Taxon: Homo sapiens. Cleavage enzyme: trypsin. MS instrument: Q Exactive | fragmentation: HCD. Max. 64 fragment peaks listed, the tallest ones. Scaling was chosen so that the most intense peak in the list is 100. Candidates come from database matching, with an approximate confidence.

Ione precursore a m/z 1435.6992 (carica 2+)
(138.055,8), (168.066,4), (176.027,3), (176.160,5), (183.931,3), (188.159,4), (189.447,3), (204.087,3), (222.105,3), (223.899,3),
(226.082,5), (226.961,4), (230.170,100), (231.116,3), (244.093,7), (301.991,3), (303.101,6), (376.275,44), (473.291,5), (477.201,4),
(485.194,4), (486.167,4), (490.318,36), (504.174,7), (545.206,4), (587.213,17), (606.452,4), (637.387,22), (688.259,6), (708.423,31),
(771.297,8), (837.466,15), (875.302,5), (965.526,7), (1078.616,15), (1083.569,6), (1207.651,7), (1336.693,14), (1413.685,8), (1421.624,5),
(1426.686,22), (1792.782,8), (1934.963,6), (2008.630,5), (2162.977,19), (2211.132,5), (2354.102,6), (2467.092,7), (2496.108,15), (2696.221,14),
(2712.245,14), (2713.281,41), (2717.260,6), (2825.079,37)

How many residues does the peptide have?
Length: 22 residues.

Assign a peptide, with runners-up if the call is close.
[+42.0106]-MENSTTTISREELEELQEAFNK[+229.1629] - secure

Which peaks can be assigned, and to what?
* 226.082 = int. EN-H2O
* 230.170 = tag ion
* 244.093 = int. EN
* 303.101 = b2
* 376.275 = y1
* 473.291 = y2-NH3
* 486.167 = b4-H2O
* 490.318 = y2
* 504.174 = b4
* 587.213 = b5-H2O
* 637.387 = y3
* 688.259 = b6-H2O
* 708.423 = y4
* 837.466 = y5
* 965.526 = y6
* 1078.616 = y7
* 1207.651 = y8
* 1336.693 = y9
* 1421.624 = b12
* 1426.686 = parent-H2O++
* 1792.782 = b15
* 2162.977 = b18

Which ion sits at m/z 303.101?
The ion b2 accounts for m/z 303.101: the first 2 residues (ME), charge 1+.